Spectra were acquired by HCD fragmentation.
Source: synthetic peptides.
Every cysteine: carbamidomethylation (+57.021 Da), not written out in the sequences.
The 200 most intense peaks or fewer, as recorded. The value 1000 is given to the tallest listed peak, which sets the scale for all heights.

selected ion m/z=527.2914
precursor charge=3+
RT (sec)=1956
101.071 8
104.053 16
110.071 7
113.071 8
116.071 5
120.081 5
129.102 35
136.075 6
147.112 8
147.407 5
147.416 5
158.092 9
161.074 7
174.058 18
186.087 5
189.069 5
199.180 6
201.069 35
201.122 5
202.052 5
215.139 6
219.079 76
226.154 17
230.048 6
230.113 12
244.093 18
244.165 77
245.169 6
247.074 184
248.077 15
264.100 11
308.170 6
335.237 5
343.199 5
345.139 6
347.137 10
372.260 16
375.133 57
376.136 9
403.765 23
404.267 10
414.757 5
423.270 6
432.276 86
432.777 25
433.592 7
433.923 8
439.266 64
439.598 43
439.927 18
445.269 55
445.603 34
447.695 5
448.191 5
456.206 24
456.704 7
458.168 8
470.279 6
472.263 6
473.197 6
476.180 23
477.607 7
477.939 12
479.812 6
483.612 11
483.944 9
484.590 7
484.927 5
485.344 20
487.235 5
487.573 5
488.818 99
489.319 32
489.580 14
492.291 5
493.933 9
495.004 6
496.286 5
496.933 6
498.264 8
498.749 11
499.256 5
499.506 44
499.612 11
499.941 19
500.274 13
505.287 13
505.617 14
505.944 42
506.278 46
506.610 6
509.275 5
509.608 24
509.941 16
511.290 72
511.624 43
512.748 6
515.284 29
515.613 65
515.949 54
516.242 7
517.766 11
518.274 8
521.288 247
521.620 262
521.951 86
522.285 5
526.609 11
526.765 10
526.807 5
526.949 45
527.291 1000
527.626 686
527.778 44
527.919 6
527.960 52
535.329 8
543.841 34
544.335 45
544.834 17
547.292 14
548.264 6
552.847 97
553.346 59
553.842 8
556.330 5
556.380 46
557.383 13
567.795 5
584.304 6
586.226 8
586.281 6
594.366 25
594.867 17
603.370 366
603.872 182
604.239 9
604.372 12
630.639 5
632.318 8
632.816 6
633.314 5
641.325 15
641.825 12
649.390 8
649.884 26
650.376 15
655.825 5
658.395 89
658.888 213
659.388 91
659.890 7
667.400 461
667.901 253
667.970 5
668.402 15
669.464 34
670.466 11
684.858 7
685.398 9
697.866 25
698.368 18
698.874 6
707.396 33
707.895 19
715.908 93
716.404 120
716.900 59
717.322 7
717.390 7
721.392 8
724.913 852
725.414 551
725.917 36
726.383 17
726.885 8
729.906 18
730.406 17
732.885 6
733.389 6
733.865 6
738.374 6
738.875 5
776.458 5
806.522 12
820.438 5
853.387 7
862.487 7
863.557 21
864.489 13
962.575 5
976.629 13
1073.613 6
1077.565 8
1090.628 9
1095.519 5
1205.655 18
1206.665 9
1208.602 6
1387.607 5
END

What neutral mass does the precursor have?
Applying (m/z − 1.00728) × 3 yields 1578.852 Da.

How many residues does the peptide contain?
The peptide has 14 residues.

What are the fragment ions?
| m/z | ion |
|---|---|
| 147.11 | y1 |
| 244.17 | y2 |
| 372.26 | y3 |
| 485.34 | y4 |
| 556.38 | y5 |
| 669.46 | y6 |
| 335.24 | y6++ |
| 806.52 | y7 |
| 403.77 | y7++ |
| 432.28 | y8++ |
| 976.63 | y9 |
| 488.82 | y9++ |
| 552.85 | y10++ |
| 603.37 | y11++ |
| 667.40 | y12++ |
| 445.27 | y12+++ |
| 724.91 | y13++ |
| 483.61 | y13+++ |
| 247.07 | b2 |
| 375.13 | b3 |
| 476.18 | b4 |
| 604.24 | b5 |
| 717.32 | b6 |
| 456.21 | b8++ |
| 512.75 | b9++ |
| 1095.52 | b10 |
| 548.26 | b10++ |
| 1208.60 | b11 |
| 129.10 | y1-H2O |
| 226.15 | y2-H2O |
| 544.34 | y10-NH3++ |
| 594.37 | y11-H2O++ |
| 658.40 | y12-H2O++ |
| 658.89 | y12-NH3++ |
| 715.91 | y13-H2O++ |
| 716.40 | y13-NH3++ |
| 458.17 | b4-H2O |
| 586.23 | b5-H2O |
| 447.70 | b8-NH3++ |
| 219.08 | a2 |
| 347.14 | a3 |
| 521.29 | precursor-H2O+++ |
| 521.62 | precursor-NH3+++ |
| 527.29 | precursor+++ |
| 230.11 | QT internal |
| 244.09 | DQ internal |
| 308.17 | LGH internal |
| 343.20 | TQL internal |
| 345.14 | DQT internal |
| 473.20 | DQTQ internal |
| 101.07 | imm Q |
| 104.05 | imm M |
| 110.07 | imm H |
| 245.17 | y2 iso1 |
| 248.08 | b2 iso1 |
| 376.14 | b3 iso1 |
| 404.27 | y7++ iso1 |
| 432.78 | y8++ iso1 |
| 445.60 | y12+++ iso1 |
| 456.70 | b8++ iso1 |
| 483.94 | y13+++ iso1 |
| 489.32 | y9++ iso1 |
| 521.95 | precursor-NH3+++ iso1 |
| 522.29 | precursor-NH3+++ iso2 |
| 527.63 | precursor+++ iso1 |
| 527.96 | precursor+++ iso2 |
| 544.83 | y10-NH3++ iso1 |
| 553.35 | y10++ iso1 |
| 557.38 | y5 iso1 |
| 594.87 | y11-H2O++ iso1 |
| 603.87 | y11++ iso1 |
| 604.37 | y11++ iso2 |
| 659.39 | y12-NH3++ iso1 |
| 659.89 | y12-NH3++ iso2 |
| 667.90 | y12++ iso1 |
| 668.40 | y12++ iso2 |
| 670.47 | y6 iso1 |
| 716.90 | y13-NH3++ iso1 |
| 725.41 | y13++ iso1 |
| 725.92 | y13++ iso2 |

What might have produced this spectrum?
MDQTQLGHLALKPK (prob. 99%)